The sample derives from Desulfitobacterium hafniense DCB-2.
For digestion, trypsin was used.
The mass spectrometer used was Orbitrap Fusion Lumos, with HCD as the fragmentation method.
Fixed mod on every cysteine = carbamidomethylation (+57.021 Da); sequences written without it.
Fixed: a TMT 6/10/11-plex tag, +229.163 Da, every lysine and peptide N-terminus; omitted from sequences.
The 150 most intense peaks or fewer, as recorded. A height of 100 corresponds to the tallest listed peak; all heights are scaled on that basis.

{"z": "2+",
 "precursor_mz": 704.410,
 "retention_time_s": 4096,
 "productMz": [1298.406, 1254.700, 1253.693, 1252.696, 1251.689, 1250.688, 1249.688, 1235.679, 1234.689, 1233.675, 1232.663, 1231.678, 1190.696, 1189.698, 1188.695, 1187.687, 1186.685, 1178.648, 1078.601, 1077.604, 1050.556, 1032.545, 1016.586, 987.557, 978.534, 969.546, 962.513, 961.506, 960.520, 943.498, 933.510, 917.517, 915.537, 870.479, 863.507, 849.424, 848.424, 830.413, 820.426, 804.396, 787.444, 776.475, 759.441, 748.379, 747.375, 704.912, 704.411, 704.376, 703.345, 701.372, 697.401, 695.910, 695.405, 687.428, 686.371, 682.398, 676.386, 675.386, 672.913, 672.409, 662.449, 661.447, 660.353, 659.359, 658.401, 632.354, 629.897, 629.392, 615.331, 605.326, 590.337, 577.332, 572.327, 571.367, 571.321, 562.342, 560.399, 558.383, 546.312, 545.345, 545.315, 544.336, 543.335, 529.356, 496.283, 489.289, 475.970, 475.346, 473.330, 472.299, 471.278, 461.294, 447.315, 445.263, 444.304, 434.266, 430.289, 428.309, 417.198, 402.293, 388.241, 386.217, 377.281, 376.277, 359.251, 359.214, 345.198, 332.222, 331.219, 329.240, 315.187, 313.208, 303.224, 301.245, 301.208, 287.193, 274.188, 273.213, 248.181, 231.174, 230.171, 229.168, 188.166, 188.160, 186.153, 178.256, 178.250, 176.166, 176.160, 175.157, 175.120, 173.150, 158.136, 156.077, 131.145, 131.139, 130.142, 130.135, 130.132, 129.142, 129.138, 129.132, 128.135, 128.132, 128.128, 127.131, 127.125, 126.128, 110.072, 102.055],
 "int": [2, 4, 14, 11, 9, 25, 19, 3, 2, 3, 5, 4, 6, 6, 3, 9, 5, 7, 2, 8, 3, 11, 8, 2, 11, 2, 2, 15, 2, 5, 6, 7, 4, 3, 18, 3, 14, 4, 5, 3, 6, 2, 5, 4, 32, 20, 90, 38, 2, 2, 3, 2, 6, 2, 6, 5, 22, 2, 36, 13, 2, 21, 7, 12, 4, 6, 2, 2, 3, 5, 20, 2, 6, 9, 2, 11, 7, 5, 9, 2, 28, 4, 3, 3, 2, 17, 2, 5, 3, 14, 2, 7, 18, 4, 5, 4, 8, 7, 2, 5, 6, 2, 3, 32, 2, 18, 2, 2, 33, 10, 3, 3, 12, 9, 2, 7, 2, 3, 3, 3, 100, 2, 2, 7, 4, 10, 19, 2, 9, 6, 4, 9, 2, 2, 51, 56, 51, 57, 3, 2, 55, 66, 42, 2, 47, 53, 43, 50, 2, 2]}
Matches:
1. TVDSDTLAK | confident
PTMs: only the fixed ones; Formula: C55[13C]8H108N12[15N]2O21; Calculated monoisotopic mass: 1406.8023 Da; Matched intensity: 64%; Cleavages seen: 8 of 8; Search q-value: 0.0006; Protein's organism: Desulfitobacterium hafniense; Precursor neutral mass: 1406.805 Da; Stretches of unproven order: none
Annotation: y_1 376.277, y_2 447.315, y_3 560.399, y_4 661.447, y_5 776.475, y_6 863.507, y_7 978.534, y_8 1077.604, b_1 331.219, b_2 430.289, b_3 545.315, b_4 632.354, b_5 747.375, b_6 848.424, b_7 961.506, b_8 1032.545, y_1-NH3 359.251, y_5-NH3 759.441, y_7-H2O 960.520, b_6-H2O 830.413, b_7-H2O 943.498, a_1 303.224, a_2 402.293, a_6 820.426, a_7 933.510, precursor-H2O(2+) 695.405, precursor(2+) 704.411, int SDTL 417.198, tag ion 230.171, tag reporter 126.128, tag reporter 127.125, tag reporter 127.131, tag reporter 128.128, tag reporter 128.132, tag reporter 128.135, tag reporter 129.132, tag reporter 129.138, tag reporter 129.142, tag reporter 130.132, tag reporter 130.135, tag reporter 130.142, tag reporter 131.139, tag reporter 131.145, tag ion+i 231.174, b_1+i 332.222, y_1+i 377.281, y_4+i 662.449, precursor-H2O(2+)+i 695.910, precursor(2+)+i 704.912, b_5+i 748.379, b_6+i 849.424, b_7+i 962.513, y_8+i 1078.601